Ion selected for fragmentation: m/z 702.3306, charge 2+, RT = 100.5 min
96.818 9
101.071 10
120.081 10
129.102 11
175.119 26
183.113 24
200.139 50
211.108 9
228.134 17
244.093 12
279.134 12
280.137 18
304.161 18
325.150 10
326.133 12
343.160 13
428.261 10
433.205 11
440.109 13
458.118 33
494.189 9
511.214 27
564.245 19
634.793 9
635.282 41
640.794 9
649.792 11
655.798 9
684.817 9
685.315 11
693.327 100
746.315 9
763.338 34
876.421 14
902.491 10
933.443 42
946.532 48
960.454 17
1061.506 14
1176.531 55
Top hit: QVDQGLQAMEER
Assignment confidence: 0.99
Alternatives: none
Chemical formula: C56H94N18O22S | Theoretical neutral mass: 1402.6511 Da | Precursor mass error: -3.2 ppm | Matched intensity: 66% | Backbone bonds with an ion: 10 of 11 | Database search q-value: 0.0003
Fragment ions: {"y1 +R": 175.12, "y2 +E": 304.16, "y3 +E": 433.21, "y4 +M": 564.25, "y5 +A": 635.28, "y6 +Q": 763.34, "y7 +L": 876.42, "y8 +G": 933.44, "y9 +Q": 1061.51, "y10 +D": 1176.53, "b2 +QV": 228.13, "b3 +D": 343.16, "y6-NH3": 746.32, "b2-NH3": 211.11, "b3-H2O": 325.15, "b3-NH3": 326.13, "b5-NH3": 511.21, "a1": 101.07, "a2": 200.14, "prec-H2O^2": 693.33, "int DQ": 244.09}

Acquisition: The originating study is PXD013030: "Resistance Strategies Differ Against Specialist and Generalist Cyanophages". Experimental condition: organism: Synechococcus; treatment: uninfected. The proteins were cleaved with trypsin. These are HCD spectra acquired on Q Exactive.